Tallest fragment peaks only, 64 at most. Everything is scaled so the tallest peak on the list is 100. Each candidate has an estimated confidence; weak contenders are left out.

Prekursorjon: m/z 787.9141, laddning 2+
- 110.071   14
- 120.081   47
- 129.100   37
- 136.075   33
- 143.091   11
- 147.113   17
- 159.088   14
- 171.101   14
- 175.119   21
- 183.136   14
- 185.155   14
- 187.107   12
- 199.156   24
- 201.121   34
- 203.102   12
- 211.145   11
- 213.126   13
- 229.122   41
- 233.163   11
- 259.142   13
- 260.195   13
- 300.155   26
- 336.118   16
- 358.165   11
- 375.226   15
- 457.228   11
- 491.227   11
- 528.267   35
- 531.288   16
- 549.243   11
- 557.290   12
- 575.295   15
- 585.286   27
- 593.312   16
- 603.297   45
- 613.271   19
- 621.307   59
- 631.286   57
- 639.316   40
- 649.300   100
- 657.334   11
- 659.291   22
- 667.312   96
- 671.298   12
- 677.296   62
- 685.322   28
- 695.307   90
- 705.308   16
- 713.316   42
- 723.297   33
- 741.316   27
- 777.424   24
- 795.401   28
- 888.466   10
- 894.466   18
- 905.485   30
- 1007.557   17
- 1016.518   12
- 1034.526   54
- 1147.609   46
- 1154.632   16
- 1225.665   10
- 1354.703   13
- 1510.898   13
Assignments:
175.119	y1 +R
531.288	y4 +ELN
777.424	y6 +FV
905.485	y7 +Q
1034.526	y8 +E
1147.609	y9 +L
300.155	b3 +DLA
1016.518	y8-18
201.121	a2
120.081	imm(F)
Proposed peptide: DLAQLEQFVELNR (99%)
PTMs: none
Formula: C69H111N19O23
Share of listed intensity explained: 18%
Bond coverage: 7 of 12
Measured neutral mass: 1573.814 Da
Stretches of unproven order: D1-A3, F8-V9, E10-N12

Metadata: The peptides result from digestion with trypsin.